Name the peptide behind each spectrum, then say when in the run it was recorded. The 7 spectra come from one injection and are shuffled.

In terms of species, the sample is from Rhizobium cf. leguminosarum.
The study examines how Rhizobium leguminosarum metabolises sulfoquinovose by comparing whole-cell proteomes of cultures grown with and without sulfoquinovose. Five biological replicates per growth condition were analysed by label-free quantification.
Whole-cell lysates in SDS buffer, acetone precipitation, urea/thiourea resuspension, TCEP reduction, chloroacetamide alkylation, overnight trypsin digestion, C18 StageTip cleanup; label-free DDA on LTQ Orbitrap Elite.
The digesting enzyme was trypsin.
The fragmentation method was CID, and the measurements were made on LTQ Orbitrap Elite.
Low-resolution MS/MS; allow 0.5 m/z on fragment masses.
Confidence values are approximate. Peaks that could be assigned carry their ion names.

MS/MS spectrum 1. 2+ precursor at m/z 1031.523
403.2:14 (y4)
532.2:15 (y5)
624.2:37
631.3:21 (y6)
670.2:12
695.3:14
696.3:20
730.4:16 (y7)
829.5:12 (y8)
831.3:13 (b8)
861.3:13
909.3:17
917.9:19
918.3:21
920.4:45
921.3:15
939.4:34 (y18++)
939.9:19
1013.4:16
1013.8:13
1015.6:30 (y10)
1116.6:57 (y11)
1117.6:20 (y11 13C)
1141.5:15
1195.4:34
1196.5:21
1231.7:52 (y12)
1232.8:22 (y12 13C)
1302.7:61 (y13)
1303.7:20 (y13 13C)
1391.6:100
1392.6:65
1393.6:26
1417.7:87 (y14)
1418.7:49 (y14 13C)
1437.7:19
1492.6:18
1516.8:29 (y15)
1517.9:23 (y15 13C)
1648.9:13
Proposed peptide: AITEMVDADTGEVVVEAGKK
How sure: 99%
Lower-ranked matches: -
Retention time: 58.5 min

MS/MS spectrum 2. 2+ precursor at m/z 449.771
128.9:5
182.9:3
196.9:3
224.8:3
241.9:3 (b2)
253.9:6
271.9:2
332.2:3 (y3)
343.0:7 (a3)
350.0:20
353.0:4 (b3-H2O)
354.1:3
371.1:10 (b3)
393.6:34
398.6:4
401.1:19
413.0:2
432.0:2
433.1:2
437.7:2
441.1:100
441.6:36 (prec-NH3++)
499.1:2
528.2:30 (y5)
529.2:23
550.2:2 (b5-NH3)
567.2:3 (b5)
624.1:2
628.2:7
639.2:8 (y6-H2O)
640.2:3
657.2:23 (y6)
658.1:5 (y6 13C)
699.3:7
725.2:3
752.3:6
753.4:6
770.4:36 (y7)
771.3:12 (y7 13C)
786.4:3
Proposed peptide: KLEPVGQK
How sure: 99%
Lower-ranked matches: -
Retention time: 17.6 min

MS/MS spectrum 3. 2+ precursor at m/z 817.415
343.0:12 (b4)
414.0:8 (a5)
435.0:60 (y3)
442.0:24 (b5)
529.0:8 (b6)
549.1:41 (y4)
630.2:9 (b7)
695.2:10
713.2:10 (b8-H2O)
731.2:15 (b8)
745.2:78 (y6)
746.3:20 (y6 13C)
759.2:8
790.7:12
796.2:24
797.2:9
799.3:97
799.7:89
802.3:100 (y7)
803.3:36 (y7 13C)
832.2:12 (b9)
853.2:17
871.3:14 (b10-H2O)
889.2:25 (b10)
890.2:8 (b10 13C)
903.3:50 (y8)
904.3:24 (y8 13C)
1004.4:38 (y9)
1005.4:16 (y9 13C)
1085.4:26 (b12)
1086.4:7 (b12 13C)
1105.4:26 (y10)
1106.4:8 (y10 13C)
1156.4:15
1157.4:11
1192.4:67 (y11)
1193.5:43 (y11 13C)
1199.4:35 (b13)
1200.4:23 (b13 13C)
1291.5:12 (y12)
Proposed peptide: GDVAVSTTTGPVNPYR
How sure: 99%
Lower-ranked matches: -
Retention time: 42.7 min

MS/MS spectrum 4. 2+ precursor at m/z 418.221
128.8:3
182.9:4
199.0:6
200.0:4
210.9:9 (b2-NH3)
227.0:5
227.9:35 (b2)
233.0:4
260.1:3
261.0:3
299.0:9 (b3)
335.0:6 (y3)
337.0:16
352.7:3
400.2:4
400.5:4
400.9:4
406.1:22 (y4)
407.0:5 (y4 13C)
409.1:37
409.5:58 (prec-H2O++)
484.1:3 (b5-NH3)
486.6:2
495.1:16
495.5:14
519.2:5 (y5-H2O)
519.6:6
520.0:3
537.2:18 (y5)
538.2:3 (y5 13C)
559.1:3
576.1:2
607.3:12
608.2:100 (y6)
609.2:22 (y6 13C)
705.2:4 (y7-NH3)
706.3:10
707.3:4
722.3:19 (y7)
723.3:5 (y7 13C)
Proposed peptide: INAMASTK
How sure: 99%
Lower-ranked matches: -
Retention time: 18.9 min

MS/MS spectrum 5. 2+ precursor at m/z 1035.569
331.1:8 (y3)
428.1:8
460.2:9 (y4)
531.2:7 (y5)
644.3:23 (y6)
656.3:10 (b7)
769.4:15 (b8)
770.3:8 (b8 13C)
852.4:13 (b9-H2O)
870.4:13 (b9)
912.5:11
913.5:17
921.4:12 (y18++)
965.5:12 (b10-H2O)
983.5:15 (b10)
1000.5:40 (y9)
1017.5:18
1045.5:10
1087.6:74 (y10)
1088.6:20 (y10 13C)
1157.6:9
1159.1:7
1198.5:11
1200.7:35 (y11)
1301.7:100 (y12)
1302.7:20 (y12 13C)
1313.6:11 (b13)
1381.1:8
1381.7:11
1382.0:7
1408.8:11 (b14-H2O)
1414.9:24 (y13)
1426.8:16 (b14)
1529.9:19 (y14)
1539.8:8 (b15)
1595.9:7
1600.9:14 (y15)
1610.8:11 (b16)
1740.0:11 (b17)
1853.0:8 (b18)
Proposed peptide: IDIGAADITLSNEILAEIAK
How sure: 99%
Lower-ranked matches: -
Retention time: 116.2 min

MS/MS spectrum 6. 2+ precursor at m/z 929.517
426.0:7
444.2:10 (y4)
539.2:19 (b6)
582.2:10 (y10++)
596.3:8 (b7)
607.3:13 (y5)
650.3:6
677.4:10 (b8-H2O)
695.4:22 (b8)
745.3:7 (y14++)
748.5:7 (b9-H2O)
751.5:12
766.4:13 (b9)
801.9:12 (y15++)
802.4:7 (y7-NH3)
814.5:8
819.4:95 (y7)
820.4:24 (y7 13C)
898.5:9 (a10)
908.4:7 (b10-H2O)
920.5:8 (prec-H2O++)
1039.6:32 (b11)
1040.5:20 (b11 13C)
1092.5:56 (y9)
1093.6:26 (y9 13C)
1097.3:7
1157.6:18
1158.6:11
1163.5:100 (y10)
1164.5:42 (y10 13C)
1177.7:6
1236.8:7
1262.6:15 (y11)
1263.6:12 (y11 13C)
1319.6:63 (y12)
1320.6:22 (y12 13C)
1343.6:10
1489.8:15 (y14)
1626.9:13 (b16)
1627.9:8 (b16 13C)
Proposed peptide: AALLGIGVAC(+57.02)LPDYIVGR
How sure: 99%
Lower-ranked matches: -
Retention time: 107.5 min

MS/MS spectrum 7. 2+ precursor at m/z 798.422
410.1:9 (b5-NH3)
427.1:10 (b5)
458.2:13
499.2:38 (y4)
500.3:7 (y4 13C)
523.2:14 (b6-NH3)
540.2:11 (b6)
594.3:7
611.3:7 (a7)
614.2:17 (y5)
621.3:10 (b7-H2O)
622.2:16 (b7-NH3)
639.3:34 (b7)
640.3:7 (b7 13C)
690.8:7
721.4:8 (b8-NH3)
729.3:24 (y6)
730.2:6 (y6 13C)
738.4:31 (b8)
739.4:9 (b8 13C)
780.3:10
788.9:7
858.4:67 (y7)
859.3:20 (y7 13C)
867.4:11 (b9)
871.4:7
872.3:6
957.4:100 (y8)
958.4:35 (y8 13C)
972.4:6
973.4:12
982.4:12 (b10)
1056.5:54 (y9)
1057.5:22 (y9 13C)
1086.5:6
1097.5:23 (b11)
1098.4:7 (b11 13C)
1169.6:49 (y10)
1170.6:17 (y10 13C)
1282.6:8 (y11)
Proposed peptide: GAGQILVVEDDPVQR
How sure: 99%
Lower-ranked matches: -
Retention time: 58.6 min